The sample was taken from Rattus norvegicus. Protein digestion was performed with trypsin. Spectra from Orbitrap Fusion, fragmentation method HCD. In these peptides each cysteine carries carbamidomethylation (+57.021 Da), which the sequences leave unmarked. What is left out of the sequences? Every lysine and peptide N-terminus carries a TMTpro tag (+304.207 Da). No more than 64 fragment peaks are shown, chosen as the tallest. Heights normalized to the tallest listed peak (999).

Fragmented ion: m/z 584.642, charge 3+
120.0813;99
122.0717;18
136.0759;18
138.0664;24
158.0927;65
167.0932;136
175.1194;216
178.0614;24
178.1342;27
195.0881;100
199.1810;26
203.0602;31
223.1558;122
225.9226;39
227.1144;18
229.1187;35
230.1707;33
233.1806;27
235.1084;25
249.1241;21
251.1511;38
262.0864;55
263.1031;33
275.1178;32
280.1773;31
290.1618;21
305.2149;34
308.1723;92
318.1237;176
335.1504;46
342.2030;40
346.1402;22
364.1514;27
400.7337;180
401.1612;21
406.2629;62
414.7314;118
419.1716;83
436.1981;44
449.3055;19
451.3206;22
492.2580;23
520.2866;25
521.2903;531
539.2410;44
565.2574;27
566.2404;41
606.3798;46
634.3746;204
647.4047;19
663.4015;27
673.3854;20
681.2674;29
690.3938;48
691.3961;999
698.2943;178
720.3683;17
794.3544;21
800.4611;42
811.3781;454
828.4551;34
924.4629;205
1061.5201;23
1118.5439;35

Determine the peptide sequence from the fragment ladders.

Precursor neutral mass is 1750.904 Da (m/z 584.642, charge state 3+).

y ladder from the C-terminus, baseline water + proton = 19.018:
y1 175.1194: +156.1016 = R
y2 335.1504: +160.0310 = C(+57.02)
y3 436.1981: +101.0477 = T
y5 698.2943: +262.0962 = possibly D + F, or M + M
y6 811.3781: +113.0838 = L/I
y7 924.4629: +113.0848 = L/I
y8 1061.5201: +137.0572 = H
y9 1118.5439: +57.0238 = G
Beyond the last y ion, up to the whole peptide (MH+): 633.37 = a gap, left open

b ladder, starting at 1.007 for a proton, read from the N-terminus:
b1 406.2629: +405.2556 = T with the terminal +304.21
b2 521.2903: +115.0274 = D
b3 634.3746: +113.0843 = L/I
b4 691.3961: +57.0215 = G
b5 828.4551: +137.0590 = H

Combined: TDLGHLL[262.0962 Da]TCR. These steps give only the mass of each gap. Read L as L or I.

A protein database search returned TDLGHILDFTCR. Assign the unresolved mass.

DF weighs 262.095, for the gap of 262.0962.
Peptide mass: 1750.900 Da (calculated).

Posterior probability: 99%
Explained peaks: b4 at 691.40, b2 at 521.29, y6 at 811.38, y1 at 175.12, y7 at 924.46, b3 at 634.37, y5 at 698.29, y2-NH3 at 318.12, int(GH-CO) at 167.09, int(HI-CO) at 223.16, b5++ at 414.73, int(GH) at 195.09, imm F at 120.08, int(LGH) at 308.17, y3-NH3 at 419.17, y1-NH3 at 158.09, b1 at 406.26, int(TC) at 262.09, a3 at 606.38, y2 at 335.15, y3 at 436.20, a5 at 800.46, y4-NH3 at 566.24, int(ILD) at 342.20, int(HI) at 251.15, y9 at 1118.54, int(DL) at 229.12, cleaved tag at 305.21, b5 at 828.46, int(DF) at 263.10, y5-NH3 at 681.27, int(DFT) at 364.15, y4-H2O at 565.26, a4 at 663.40, int(DF-CO) at 235.11, y8 at 1061.52, int(DFT-H2O) at 346.14, int(FT) at 249.12, y6-NH3 at 794.35, b4-H2O at 673.39